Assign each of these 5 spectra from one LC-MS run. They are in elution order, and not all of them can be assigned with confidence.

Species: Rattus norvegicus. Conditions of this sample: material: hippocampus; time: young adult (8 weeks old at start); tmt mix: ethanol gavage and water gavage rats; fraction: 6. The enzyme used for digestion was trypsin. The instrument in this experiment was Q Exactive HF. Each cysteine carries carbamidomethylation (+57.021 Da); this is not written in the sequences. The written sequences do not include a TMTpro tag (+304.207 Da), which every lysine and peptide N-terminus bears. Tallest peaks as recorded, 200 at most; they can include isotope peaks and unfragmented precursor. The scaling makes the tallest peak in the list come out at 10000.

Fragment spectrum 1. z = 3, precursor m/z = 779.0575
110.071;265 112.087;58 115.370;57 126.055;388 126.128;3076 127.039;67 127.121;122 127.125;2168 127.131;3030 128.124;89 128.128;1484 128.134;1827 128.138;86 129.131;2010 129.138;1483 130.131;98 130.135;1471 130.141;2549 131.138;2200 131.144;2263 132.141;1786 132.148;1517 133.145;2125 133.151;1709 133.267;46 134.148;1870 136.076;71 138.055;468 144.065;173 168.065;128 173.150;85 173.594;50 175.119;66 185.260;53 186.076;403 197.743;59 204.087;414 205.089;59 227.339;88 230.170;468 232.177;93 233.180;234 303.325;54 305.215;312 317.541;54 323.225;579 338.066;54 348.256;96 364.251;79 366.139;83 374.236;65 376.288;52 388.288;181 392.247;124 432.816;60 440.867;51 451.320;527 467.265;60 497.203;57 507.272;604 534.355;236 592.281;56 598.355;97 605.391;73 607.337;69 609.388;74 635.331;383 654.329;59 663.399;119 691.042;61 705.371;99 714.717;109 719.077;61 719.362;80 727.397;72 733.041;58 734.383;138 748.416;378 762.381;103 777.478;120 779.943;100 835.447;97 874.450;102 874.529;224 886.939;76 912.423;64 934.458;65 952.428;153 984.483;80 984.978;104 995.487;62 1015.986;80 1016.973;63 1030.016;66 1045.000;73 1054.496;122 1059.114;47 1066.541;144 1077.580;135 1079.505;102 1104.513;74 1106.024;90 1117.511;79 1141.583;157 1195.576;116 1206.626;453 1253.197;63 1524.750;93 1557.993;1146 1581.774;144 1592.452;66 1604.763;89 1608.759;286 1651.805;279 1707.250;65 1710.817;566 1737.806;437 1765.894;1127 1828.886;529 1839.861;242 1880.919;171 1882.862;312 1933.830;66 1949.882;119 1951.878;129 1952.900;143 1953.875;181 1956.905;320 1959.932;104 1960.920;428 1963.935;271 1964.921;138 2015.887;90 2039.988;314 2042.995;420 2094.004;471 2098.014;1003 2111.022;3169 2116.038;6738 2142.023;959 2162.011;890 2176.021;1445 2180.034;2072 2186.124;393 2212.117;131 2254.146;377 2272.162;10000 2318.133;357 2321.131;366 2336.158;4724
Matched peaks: {"451.320": "y1", "598.355": "y2", "727.397": "y3", "1141.583": "y6", "1828.886": "y13", "392.247": "b1", "507.272": "b2", "635.331": "b4", "748.416": "b5", "835.447": "b6", "1608.759": "b12", "1737.806": "b13", "534.355": "y2-CH4SO", "663.399": "y3-CH4SO", "1077.580": "y6-CH4SO", "1206.626": "y7-CH4SO", "364.251": "a1", "607.337": "a4", "112.087": "Imm-R-NH3", "305.215": "intact tag", "126.128": "tag reporter", "127.121": "tag reporter", "127.125": "tag reporter", "127.131": "tag reporter", "128.124": "tag reporter", "128.128": "tag reporter", "128.134": "tag reporter", "128.138": "tag reporter", "129.131": "tag reporter", "129.138": "tag reporter", "130.131": "tag reporter", "130.135": "tag reporter", "130.141": "tag reporter", "131.138": "tag reporter", "131.144": "tag reporter", "132.141": "tag reporter", "132.148": "tag reporter", "133.145": "tag reporter", "133.151": "tag reporter", "134.148": "tag reporter"}
Putative peptide: SN[+0.9840]GALSTEEREEEM[+15.9949]K
Probability: 80%
Neutral mass: 2334.151 Da

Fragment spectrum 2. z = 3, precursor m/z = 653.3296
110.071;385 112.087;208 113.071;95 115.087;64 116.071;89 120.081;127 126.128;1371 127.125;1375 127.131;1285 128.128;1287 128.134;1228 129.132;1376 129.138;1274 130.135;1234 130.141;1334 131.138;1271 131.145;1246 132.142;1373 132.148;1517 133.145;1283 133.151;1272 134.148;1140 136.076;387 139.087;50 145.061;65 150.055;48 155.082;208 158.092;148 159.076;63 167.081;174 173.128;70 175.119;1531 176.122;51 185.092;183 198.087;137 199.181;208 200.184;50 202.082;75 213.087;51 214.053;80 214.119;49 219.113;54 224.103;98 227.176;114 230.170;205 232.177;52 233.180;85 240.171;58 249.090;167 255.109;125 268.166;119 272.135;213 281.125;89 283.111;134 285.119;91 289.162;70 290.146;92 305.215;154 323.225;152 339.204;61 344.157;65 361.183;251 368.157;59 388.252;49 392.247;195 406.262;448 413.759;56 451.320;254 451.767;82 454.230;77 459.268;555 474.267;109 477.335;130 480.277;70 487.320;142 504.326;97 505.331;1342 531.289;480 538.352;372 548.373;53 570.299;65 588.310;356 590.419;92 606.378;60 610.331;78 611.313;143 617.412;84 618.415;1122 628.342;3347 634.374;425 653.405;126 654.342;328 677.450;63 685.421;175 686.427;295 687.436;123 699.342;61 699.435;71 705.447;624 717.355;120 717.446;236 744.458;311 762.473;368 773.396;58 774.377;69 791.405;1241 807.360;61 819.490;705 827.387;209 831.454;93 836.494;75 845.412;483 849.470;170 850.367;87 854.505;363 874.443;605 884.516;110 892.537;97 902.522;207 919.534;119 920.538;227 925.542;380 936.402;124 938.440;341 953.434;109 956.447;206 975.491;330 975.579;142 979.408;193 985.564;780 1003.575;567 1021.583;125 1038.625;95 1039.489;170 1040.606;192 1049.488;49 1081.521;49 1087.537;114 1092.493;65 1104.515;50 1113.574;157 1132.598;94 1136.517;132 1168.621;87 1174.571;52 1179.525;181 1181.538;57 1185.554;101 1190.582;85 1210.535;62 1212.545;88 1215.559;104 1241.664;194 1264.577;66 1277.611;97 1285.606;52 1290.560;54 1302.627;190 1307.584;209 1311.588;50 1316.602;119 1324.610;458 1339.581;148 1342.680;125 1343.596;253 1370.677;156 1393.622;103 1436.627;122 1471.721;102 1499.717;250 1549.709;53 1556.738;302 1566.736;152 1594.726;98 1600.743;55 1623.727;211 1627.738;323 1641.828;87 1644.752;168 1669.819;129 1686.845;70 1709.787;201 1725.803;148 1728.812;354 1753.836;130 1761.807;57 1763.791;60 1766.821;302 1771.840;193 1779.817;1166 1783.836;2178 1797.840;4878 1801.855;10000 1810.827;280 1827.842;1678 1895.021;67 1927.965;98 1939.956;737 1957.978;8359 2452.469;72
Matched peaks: {"175.119": "y1", "289.162": "y2", "459.268": "y4", "588.310": "y5", "717.355": "y6", "845.412": "y7", "1324.610": "y11", "1566.736": "y13", "392.247": "b1", "505.331": "b2", "634.374": "b3", "849.470": "b5", "1113.574": "b7", "1370.677": "b9", "1499.717": "b10", "1556.738": "b11", "1669.819": "b12", "158.092": "y1-NH3", "272.135": "y2-NH3", "570.299": "y5-H2O", "699.342": "y6-H2O", "979.408": "y8-NH3", "1092.493": "y9-NH3", "1179.525": "y10-NH3", "1307.584": "y11-NH3", "1436.627": "y12-NH3", "1549.709": "y13-NH3", "487.320": "b2-H2O", "831.454": "b5-H2O", "477.335": "a2", "606.378": "a3", "1342.680": "a9", "1471.721": "a10", "1641.828": "a12", "1957.978": "precursor", "112.087": "Imm-R-NH3", "305.215": "intact tag", "126.128": "tag reporter", "127.125": "tag reporter", "127.131": "tag reporter", "128.128": "tag reporter", "128.134": "tag reporter", "129.132": "tag reporter", "129.138": "tag reporter", "130.135": "tag reporter", "130.141": "tag reporter", "131.138": "tag reporter", "131.145": "tag reporter", "132.142": "tag reporter", "132.148": "tag reporter", "133.145": "tag reporter", "133.151": "tag reporter", "134.148": "tag reporter", "176.122": "y1 iso1"}
Putative peptide: SIEQSIEQEEGLNR with a sodium ion in place of a proton (+21.982 Da); the site is not settled
Probability: 90%
Source protein: Syntaxin-1A (Stx1a, P32851); Protein's organism: Rattus norvegicus; Neutral mass: 1956.967 Da

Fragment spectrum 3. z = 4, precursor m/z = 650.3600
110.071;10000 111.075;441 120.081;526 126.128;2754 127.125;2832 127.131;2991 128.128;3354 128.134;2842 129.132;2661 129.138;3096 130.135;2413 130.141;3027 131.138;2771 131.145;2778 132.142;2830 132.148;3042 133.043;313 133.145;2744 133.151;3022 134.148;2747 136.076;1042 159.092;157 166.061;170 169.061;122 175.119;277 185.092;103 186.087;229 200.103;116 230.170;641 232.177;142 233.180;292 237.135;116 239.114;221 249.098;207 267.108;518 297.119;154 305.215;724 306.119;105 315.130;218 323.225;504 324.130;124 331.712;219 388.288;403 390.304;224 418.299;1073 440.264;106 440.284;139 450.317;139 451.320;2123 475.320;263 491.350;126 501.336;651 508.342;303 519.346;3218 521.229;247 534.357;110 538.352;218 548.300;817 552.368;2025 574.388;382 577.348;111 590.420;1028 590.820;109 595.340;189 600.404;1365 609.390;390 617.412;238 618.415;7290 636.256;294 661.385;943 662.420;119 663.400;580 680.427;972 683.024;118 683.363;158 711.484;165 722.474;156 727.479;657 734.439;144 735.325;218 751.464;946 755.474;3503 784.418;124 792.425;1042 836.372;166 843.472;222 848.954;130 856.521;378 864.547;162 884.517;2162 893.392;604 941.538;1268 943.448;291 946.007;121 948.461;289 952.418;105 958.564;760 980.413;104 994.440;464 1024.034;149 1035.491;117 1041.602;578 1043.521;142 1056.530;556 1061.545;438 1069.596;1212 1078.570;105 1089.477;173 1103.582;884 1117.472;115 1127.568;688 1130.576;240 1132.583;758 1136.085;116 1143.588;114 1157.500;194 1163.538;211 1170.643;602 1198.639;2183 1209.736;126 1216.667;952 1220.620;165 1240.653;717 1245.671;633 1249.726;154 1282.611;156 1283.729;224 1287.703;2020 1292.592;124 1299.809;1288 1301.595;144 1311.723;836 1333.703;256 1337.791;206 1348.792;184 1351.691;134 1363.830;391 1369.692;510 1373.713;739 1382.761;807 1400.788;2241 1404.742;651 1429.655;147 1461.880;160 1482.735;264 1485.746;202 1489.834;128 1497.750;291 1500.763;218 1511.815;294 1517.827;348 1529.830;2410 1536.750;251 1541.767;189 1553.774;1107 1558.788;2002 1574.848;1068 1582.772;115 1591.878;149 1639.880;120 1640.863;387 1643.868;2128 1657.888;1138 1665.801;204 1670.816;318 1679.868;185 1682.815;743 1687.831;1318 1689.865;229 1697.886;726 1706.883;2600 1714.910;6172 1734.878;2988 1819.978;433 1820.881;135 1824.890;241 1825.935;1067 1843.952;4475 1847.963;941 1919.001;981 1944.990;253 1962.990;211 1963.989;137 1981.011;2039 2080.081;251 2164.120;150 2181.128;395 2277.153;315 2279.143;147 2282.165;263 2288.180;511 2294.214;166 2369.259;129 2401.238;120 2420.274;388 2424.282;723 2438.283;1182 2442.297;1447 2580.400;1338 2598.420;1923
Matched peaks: no ion series assigned
Putative peptide: none found
Neutral mass: 2597.411 Da

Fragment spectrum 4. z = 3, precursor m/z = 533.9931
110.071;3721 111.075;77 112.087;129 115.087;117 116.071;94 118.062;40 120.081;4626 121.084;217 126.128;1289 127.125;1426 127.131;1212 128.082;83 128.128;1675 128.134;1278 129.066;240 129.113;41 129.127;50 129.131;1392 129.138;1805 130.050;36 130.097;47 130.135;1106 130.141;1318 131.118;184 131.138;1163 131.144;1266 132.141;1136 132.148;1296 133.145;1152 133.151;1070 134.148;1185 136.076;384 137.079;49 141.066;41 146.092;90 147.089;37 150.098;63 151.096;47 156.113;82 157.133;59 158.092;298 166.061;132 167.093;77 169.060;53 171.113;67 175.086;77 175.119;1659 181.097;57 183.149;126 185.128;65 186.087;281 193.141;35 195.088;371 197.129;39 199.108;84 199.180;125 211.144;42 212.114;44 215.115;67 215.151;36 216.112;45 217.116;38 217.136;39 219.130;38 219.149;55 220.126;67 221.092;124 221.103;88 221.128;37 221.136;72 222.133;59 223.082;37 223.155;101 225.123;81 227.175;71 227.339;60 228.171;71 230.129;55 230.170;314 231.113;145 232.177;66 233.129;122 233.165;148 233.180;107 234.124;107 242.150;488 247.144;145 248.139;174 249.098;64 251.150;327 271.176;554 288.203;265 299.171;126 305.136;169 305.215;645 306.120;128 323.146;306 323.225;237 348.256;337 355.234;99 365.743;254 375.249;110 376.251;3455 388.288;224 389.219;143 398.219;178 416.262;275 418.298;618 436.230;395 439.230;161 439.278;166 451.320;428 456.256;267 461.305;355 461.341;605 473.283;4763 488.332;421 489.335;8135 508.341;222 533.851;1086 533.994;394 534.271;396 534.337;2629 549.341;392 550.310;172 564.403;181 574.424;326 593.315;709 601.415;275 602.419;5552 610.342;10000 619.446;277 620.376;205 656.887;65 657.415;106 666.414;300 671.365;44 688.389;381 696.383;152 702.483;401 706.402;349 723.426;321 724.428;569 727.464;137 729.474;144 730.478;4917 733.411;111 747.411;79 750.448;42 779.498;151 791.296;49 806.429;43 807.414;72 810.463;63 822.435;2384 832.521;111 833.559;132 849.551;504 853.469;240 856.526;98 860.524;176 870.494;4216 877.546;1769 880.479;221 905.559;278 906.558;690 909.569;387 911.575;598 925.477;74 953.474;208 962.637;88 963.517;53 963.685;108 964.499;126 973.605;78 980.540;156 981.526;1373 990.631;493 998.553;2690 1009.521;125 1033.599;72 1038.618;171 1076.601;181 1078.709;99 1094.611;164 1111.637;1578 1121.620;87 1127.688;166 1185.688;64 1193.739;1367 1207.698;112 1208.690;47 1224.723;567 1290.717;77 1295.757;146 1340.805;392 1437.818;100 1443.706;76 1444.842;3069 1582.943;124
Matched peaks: {"175.119": "y1", "288.203": "y2", "416.262": "y3", "473.283": "y4", "610.342": "y5", "723.426": "y6", "870.494": "y7", "998.553": "y8", "1111.637": "y9", "1224.723": "y10", "376.251": "b1", "489.335": "b2", "602.419": "b3", "730.478": "b4", "877.546": "b5", "990.631": "b6", "1127.688": "b7", "656.887": "b9++", "158.092": "y1-NH3", "271.176": "y2-NH3", "456.256": "y4-NH3", "593.315": "y5-NH3", "706.402": "y6-NH3", "853.469": "y7-NH3", "981.526": "y8-NH3", "1094.611": "y9-NH3", "1207.698": "y10-NH3", "860.524": "b5-NH3", "973.605": "b6-NH3", "348.256": "a1", "461.341": "a2", "574.424": "a3", "702.483": "a4", "849.551": "a5", "962.637": "a6", "533.994": "precursor+++", "167.093": "internal HG-CO", "186.087": "internal GQ", "195.088": "internal HG", "199.180": "internal II-CO", "223.155": "internal LH-CO", "227.175": "internal II", "242.150": "internal IQ", "251.150": "internal LH", "299.171": "internal GQL", "323.146": "internal HGQ", "355.234": "internal IIQ", "389.219": "internal IQF", "398.219": "internal FLH", "436.230": "internal LHGQ", "110.071": "Imm-H", "112.087": "Imm-R-NH3", "120.081": "Imm-F", "129.113": "Imm-R", "305.215": "intact tag", "126.128": "tag reporter", "127.125": "tag reporter", "127.131": "tag reporter", "128.128": "tag reporter", "128.134": "tag reporter", "129.127": "tag reporter", "129.131": "tag reporter", "129.138": "tag reporter", "130.135": "tag reporter", "130.141": "tag reporter", "131.138": "tag reporter", "131.144": "tag reporter", "132.141": "tag reporter", "132.148": "tag reporter", "133.145": "tag reporter", "133.151": "tag reporter", "134.148": "tag reporter", "111.075": "Imm-H iso1", "121.084": "Imm-F iso1"}
Putative peptide: AIIQFLHGQLR
Probability: 99%
Modifications: only the fixed ones; Backbone bonds with an ion: 10 of 10; Source protein: Small glutamine-rich tetratricopeptide repeat-containing protein alpha (Sgta, O70593); Protein's organism: Rattus norvegicus; Neutral mass: 1598.957 Da; Order not shown by the fragments: none

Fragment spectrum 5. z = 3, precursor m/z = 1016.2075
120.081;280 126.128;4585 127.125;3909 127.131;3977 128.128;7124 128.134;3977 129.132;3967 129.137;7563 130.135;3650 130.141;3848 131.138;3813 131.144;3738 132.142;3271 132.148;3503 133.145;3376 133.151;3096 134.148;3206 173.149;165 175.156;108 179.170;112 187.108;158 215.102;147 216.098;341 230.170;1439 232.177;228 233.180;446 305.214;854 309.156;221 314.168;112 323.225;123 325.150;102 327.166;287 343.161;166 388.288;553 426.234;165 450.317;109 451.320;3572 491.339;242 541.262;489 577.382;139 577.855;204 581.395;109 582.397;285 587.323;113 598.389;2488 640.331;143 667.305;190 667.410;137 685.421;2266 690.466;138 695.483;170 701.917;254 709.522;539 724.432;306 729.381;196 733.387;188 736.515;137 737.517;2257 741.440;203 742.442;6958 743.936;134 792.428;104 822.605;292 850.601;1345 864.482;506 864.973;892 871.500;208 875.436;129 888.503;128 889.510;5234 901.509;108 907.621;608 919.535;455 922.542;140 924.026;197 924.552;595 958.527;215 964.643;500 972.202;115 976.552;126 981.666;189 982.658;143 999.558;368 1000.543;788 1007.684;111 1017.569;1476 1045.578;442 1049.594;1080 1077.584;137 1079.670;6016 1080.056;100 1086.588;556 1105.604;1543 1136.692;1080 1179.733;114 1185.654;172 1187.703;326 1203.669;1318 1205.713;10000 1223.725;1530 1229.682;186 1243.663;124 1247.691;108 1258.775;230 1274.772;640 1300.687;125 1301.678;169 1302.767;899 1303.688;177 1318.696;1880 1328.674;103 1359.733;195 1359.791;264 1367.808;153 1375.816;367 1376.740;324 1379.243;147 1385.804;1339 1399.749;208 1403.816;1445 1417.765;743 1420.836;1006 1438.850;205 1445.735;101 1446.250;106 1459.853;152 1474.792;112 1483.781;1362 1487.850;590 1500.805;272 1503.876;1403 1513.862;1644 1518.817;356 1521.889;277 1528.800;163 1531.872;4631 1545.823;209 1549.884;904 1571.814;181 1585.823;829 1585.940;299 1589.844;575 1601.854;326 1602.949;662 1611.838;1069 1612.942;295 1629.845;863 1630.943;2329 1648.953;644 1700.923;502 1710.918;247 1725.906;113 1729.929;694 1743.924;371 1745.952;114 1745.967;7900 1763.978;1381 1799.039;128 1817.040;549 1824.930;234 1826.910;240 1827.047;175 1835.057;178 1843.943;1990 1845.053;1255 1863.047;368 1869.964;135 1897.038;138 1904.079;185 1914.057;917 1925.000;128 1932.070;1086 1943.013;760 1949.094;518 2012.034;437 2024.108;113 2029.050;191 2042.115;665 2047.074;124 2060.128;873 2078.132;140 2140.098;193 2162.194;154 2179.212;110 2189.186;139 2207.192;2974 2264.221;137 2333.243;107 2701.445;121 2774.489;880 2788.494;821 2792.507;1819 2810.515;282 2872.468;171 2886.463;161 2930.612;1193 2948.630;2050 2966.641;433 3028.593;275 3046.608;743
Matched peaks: {"451.320": "y1", "598.389": "y2", "685.421": "y3", "742.442": "y4", "889.510": "y5", "1203.669": "y8", "1318.696": "y9", "1417.765": "y10", "1545.823": "y11", "1743.924": "y13", "737.517": "b1", "850.601": "b2", "907.621": "b3", "964.643": "b4", "1079.670": "b5", "1136.692": "b6", "1303.688": "b7", "1629.845": "b10", "1843.943": "b12", "1943.013": "b13", "667.410": "y3-H2O", "724.432": "y4-H2O", "871.500": "y5-H2O", "999.558": "y6-H2O", "1000.543": "y6-NH3", "1086.588": "y7-H2O", "1185.654": "y8-H2O", "1300.687": "y9-H2O", "1301.678": "y9-NH3", "1399.749": "y10-H2O", "1528.800": "y11-NH3", "1725.906": "y13-H2O", "1869.964": "y15-H3PO4", "1205.713": "b7-H3PO4", "1302.767": "b8-H3PO4", "1403.816": "b9-H3PO4", "1483.781": "b9-H2O", "1531.872": "b10-H3PO4", "1611.838": "b10-H2O", "1630.943": "b11-H3PO4", "1710.918": "b11-H2O", "1745.967": "b12-H3PO4", "1826.910": "b12-NH3", "1925.000": "b13-H2O", "1932.070": "b14-H3PO4", "2012.034": "b14-H2O", "2060.128": "b15-H3PO4", "2140.098": "b15-H2O", "2207.192": "b16-H3PO4", "2264.221": "b17-H3PO4", "709.522": "a1", "822.605": "a2", "1601.854": "a10", "3046.608": "precursor", "187.108": "internal VS", "215.102": "internal VD", "216.098": "internal SQ", "309.156": "internal PTQ-H2O", "327.166": "internal PTQ", "343.161": "internal QVD", "426.234": "internal PTQV", "541.262": "internal PTQVD", "640.331": "internal PTQVDV", "120.081": "Imm-F", "305.214": "intact tag", "126.128": "tag reporter", "127.125": "tag reporter", "127.131": "tag reporter", "128.128": "tag reporter", "128.134": "tag reporter", "129.132": "tag reporter", "129.137": "tag reporter", "130.135": "tag reporter", "130.141": "tag reporter", "131.138": "tag reporter", "131.144": "tag reporter", "132.142": "tag reporter", "132.148": "tag reporter", "133.145": "tag reporter", "133.151": "tag reporter", "134.148": "tag reporter"}
Putative peptide: KLGGDGS[+79.9663]PTQVDVSQFGSFK
Probability: 90%
Modifications: phosphorylation on S7; Backbone bonds with an ion: 17 of 19; Source protein: Microtubule-associated protein 1B (Map1b, P15205); Protein's organism: Rattus norvegicus; Neutral mass: 3045.601 Da; Order not shown by the fragments: P8-T9, S14-Q15